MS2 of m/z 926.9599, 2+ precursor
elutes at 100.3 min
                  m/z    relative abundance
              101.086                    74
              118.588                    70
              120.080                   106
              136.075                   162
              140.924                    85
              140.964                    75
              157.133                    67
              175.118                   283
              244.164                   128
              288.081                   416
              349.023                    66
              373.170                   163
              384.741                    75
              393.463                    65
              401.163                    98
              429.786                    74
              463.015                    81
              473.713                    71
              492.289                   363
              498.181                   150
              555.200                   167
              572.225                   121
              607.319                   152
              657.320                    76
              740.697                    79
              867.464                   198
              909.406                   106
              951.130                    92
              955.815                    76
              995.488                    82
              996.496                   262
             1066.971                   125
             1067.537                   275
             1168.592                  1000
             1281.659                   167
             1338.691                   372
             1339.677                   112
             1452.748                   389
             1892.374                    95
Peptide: N[Deamidated]GDINGITAEFIDGFLR
Match confidence: fairly high
Theoretical neutral mass: 1851.9003 Da
Matched intensity: 71%
Bond coverage: 11 of 16
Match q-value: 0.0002
Source protein: SHSP domain-containing protein (AXG93_4332s1130, A0A176W4U3)
Location: 273-289
Neutral mass: 1851.905 Da
Residues whose order the peaks leave open: N1-D3, F11-I12, G14-L16
Fragment annotation:
120.080 imm(F)
175.118 y1
288.081 b3
373.170 a4
401.163 b4
492.289 y4
498.181 b5-17
555.200 b6-17
572.225 b6
607.319 y5
867.464 y7
996.496 y8
1067.537 y9
1168.592 y10
1281.659 y11
1338.691 y12
1452.748 y13

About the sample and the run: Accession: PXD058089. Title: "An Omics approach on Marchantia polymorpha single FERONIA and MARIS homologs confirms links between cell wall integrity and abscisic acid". This sample is of Marchantia polymorpha origin. Experimental condition: run type: fraction series; material: thallus with rhizoids; pooled conditions: Tak-1, Tak-2, Mpfer-1, Mpmri-1; extract: strong cation exchange fractionation; fraction: SCX fraction 5. The proteins underwent trypsin digestion. Instrument = Q Exactive Plus; fragmentation = HCD.